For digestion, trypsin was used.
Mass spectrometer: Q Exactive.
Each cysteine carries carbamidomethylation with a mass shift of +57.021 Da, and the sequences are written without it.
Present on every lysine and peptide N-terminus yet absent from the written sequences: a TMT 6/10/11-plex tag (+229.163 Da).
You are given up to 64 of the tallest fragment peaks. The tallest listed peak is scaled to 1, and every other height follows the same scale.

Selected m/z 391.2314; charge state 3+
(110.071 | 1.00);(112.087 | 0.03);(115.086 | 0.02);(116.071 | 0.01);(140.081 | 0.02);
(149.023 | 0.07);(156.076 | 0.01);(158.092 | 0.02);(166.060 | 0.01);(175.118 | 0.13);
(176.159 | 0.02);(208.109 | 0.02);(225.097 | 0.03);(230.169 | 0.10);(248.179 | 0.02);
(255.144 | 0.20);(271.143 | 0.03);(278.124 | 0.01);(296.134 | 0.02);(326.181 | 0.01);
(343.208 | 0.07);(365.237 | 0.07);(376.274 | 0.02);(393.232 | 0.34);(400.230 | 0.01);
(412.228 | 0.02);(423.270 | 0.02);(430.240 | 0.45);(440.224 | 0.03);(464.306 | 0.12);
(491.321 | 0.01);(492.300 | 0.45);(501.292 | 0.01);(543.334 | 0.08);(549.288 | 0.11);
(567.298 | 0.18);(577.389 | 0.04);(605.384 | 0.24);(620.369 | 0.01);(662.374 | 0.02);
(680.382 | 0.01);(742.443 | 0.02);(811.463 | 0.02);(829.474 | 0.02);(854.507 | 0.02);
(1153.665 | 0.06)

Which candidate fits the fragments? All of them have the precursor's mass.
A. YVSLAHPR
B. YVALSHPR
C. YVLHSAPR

Candidate C. A count of matched b and y ions gives 4 for A, 4 for B and 10 for C.

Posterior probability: 99%
Fragment assignments: immonium H at 110.071, immonium R-NH3 at 112.087, y1-NH3 at 158.092, y1 at 175.118, int(HS) at 225.097, intact tag at 230.169, y2-NH3 at 255.144, int(HSA-H2O) at 278.124, int(HSA) at 296.134, y3-NH3 at 326.181, y3 at 343.208, a1 at 365.237, b1 at 393.232, y4-H2O at 412.228, y4 at 430.240, a2 at 464.306, b2 at 492.300, y5-H2O at 549.288, y5 at 567.298, a3 at 577.389, b3 at 605.384, y6-H2O at 662.374, y6 at 680.382, b4 at 742.443, b5-H2O at 811.463, b5 at 829.474